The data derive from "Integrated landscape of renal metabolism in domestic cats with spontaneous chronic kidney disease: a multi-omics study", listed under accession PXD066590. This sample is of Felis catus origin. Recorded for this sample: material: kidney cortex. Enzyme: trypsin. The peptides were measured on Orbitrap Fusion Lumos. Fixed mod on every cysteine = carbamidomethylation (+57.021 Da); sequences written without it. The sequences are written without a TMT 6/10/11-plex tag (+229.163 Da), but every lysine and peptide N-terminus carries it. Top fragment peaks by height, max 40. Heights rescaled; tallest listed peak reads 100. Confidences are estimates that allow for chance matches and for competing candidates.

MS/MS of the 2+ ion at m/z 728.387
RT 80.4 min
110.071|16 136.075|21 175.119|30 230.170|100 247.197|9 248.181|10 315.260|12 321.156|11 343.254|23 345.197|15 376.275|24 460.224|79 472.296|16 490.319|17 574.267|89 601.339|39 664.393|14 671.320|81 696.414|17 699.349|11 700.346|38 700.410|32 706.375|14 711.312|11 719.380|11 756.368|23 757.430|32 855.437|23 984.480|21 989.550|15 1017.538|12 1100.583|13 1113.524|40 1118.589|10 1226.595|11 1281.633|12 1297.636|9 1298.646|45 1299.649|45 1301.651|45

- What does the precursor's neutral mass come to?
  Neutral mass: 1454.759 Da; formula: (m/z − 1.00728) × 2.

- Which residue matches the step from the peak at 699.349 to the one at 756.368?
  gap=57.019; residue=glycine (G); residue mass=57.021

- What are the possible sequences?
  - LEEVGPYTYR (confidence 0.99)

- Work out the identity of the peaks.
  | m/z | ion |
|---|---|
| 175.12 | y1 +R |
| 699.35 | y5 |
| 756.37 | y6 +G |
| 855.44 | y7 +V |
| 984.48 | y8 +E |
| 1113.52 | y9 +E |
| 343.25 | b1 +L |
| 472.30 | b2 +E |
| 601.34 | b3 +E |
| 700.41 | b4 +V |
| 757.43 | b5 +G |
| 1017.54 | b7 +PY |
| 1118.59 | b8 +T |
| 321.16 | y2-NH3 |
| 1100.58 | b8-H2O |
| 315.26 | a1 |
| 989.55 | a7 |
| 719.38 | prec-H2O 2+ |
| 136.08 | imm. Y |
| 230.17 | whole tag |

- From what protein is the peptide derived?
  Scavenger receptor class B member 2 (SCARB2, A0ABI7YPN9), residues 83 to 92.

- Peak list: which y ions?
  y1, y5, y6, y7, y8 and y9.

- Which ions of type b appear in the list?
  b1, b2, b3, b4, b5, b7 and b8.

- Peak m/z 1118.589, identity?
  The signal at m/z 1118.589 corresponds to b8, namely the first 8 residues (LEEVGPYT), charge 1+.